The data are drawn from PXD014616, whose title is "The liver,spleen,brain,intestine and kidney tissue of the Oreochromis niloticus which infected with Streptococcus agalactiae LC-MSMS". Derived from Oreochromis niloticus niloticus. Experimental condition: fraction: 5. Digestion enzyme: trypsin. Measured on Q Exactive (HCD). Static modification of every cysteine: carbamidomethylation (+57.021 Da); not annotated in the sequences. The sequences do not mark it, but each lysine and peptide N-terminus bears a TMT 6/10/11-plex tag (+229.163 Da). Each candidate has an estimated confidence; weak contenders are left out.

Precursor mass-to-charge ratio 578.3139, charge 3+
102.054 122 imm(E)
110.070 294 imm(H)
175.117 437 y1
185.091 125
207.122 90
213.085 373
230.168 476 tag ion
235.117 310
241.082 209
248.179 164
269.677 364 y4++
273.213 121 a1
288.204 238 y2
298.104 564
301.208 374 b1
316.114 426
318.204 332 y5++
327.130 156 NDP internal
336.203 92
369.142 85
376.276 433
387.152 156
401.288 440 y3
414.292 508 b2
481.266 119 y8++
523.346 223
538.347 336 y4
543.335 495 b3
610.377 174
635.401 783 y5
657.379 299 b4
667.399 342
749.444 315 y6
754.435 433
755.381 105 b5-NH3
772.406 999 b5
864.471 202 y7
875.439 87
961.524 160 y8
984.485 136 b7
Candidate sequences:
1) ALENDPDNPHILR (0.99)
Modified residues: only the fixed ones
Monoisotopic mass: 1731.9107 Da
Error: +5.3 ppm
Bonds covered: 12 of 12
Precursor neutral mass: 1731.920 Da
Order not shown by the fragments: none